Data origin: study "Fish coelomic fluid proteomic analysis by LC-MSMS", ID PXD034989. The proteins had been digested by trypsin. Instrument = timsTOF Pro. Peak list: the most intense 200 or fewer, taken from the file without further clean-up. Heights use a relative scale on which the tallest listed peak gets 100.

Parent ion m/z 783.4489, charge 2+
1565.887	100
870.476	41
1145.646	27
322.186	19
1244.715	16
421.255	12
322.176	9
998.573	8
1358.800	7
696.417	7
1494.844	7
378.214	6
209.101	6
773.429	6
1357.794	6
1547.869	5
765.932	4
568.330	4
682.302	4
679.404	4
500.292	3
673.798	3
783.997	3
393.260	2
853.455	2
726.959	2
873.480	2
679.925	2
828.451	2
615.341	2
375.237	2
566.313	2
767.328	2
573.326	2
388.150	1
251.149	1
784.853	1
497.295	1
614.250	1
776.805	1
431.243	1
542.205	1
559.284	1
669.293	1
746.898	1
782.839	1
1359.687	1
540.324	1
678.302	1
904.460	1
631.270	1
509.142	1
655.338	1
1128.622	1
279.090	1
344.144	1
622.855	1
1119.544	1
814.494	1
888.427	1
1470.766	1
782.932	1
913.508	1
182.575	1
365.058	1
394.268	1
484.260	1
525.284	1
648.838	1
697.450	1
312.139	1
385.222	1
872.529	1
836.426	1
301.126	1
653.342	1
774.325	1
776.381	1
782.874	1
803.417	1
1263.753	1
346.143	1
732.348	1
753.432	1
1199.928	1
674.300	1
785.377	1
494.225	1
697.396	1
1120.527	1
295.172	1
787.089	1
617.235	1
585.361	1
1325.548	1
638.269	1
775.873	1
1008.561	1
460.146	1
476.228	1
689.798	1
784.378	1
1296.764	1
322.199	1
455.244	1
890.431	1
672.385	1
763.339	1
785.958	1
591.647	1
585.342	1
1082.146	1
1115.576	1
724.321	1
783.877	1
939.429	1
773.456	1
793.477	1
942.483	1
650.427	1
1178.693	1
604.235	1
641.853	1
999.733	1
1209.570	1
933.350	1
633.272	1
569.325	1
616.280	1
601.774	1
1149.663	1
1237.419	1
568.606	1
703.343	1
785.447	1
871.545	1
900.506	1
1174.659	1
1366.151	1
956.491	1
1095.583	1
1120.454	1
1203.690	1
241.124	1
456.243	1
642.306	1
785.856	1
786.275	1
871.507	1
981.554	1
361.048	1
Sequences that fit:
1. AHIVFKPTLQQQR - 99%
Mods: none | Calculated mass: 1564.8838 Da | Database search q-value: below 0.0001 | Order not shown by the fragments: Q11-R13
Ions assigned: prec (1565.887); y7 (870.476); y9 (1145.646); b3 (322.186); y10 (1244.715); b4 (421.255); y8 (998.573); y11 M+1 (1358.800); b6 (696.417); y12 (1494.844); y6-H2O^2 (378.214); b2 (209.101); y6 (773.429); y11 (1357.794); b5 (568.330); y11^2 (679.404); a4 (393.260); y7-NH3 (853.455); VFK internal (375.237); y9^2 (573.326); HI internal (251.149); y3 (431.243); y4 (559.284); y5-NH3 (655.338); y9-NH3 (1128.622); y10^2 (622.855); y5 (672.385); b7 (793.477); y8-NH3 (981.554)